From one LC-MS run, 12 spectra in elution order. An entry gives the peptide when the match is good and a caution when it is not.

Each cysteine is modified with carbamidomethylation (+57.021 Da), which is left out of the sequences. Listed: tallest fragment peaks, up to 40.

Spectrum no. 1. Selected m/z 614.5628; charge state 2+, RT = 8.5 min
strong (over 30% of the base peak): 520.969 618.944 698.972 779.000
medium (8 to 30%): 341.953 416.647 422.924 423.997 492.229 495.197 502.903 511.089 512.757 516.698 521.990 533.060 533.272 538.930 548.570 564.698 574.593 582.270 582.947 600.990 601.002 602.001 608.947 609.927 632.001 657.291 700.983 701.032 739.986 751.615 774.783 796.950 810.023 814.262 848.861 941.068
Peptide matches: no reliable match

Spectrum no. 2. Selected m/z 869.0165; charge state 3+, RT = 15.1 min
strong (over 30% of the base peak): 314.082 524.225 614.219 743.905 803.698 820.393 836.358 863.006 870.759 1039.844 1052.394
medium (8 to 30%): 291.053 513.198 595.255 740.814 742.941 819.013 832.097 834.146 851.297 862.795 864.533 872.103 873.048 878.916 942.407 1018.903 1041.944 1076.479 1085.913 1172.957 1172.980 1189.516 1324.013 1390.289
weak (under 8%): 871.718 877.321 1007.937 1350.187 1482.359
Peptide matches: no confident match

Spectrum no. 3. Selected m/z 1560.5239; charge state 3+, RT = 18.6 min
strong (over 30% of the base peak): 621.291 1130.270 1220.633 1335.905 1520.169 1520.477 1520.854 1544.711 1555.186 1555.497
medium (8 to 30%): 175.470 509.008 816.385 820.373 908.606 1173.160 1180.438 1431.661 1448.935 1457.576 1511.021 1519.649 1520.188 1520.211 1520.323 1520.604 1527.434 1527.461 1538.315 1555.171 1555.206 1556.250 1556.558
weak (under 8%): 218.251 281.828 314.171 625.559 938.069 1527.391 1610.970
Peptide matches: no confident match

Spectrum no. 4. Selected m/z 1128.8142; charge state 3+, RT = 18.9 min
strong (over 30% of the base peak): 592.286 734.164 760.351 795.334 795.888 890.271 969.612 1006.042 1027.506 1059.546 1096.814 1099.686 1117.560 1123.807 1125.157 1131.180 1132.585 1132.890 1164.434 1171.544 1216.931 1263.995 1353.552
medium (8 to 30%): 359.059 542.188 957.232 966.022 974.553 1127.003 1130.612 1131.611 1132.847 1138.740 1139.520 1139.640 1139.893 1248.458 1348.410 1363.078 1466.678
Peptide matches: none found

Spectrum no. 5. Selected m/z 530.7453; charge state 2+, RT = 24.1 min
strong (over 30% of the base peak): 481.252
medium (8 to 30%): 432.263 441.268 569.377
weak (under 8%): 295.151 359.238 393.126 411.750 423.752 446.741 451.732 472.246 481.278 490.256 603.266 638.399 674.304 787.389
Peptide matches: unknown

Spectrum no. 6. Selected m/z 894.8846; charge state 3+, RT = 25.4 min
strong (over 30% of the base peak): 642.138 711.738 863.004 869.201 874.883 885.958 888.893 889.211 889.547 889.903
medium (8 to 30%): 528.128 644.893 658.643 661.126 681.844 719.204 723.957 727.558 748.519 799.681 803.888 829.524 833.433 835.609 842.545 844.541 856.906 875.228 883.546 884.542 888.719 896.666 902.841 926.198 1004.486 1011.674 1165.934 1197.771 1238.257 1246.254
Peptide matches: not identified

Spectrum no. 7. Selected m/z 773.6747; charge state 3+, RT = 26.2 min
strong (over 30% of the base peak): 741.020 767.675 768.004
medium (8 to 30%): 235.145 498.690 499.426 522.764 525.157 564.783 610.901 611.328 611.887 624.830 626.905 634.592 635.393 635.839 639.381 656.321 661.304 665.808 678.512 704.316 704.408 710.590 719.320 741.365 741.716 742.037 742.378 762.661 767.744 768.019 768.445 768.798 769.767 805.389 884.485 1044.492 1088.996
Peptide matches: unknown

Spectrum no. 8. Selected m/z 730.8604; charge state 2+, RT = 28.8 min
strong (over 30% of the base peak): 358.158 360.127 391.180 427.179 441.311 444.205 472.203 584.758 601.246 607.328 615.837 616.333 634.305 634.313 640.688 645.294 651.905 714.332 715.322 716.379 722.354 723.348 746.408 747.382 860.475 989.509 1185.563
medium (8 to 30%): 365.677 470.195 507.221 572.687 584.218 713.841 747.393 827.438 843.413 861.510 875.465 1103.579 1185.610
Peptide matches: unassigned

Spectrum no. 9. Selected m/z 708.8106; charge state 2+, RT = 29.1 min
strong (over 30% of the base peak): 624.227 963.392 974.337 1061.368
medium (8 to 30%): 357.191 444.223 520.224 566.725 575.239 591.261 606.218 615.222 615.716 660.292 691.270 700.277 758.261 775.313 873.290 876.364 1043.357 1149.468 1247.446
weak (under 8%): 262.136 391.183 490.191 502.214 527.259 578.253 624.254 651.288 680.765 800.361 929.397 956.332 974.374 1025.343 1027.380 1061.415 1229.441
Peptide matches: unidentified

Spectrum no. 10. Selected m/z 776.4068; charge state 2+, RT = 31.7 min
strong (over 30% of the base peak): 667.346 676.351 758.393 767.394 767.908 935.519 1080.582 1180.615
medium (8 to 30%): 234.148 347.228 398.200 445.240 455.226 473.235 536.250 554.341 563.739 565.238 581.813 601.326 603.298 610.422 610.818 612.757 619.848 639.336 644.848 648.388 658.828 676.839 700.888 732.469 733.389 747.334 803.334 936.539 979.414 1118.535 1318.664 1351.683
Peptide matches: unassigned

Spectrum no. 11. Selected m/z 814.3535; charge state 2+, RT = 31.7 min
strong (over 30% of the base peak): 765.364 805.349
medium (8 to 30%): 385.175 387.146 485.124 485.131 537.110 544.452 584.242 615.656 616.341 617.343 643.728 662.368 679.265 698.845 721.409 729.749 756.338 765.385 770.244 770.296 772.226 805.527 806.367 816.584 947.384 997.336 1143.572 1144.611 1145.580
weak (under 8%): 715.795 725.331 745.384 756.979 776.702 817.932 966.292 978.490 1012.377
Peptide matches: no confident match

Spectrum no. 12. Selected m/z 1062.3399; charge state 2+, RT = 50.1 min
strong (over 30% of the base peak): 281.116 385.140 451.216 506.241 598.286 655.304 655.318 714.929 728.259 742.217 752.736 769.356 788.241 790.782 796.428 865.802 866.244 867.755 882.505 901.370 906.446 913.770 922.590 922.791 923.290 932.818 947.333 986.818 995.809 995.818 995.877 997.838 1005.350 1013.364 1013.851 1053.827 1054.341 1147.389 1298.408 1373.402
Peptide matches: unidentified

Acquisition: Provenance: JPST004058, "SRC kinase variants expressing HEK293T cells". Material from Homo sapiens was analysed. Recorded for this sample: strain: HEK293T; material: cell lysate; extract: TiO2 phosphopeptide enrichment. The digest was prepared with trypsin.